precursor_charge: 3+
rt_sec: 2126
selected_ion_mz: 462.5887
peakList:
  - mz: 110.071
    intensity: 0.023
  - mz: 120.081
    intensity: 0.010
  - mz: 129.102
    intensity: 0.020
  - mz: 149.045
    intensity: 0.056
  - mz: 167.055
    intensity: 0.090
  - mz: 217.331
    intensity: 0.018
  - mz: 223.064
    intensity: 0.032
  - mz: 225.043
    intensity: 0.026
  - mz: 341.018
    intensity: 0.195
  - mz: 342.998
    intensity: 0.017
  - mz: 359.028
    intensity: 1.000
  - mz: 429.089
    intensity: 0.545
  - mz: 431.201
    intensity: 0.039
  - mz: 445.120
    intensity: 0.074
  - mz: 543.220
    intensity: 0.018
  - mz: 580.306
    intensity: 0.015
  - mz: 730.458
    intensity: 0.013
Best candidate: HEEFIATIRAAK
ID confidence: 0.60
Observed mass: 1384.744 Da
Assigned peaks:
m/z 110.071: H immonium
m/z 120.081: F immonium
m/z 129.102: y1-H2O
m/z 543.220: b4
m/z 730.458: y7

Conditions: Organism of origin: Mus musculus. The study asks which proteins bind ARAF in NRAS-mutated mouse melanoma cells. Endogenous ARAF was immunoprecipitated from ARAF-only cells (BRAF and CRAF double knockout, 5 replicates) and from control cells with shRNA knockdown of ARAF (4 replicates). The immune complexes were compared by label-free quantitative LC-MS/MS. The sample: strain: NRAS-mutated mouse melanoma cells; material: cultured melanoma cells; medium: HAM F-12 with 10% fetal bovine serum; extract: anti-ARAF immunoprecipitation, on-bead tryptic digest. Cleavage enzyme: trypsin. Spectra were acquired by HCD fragmentation; the instrument was Q Exactive HF-X.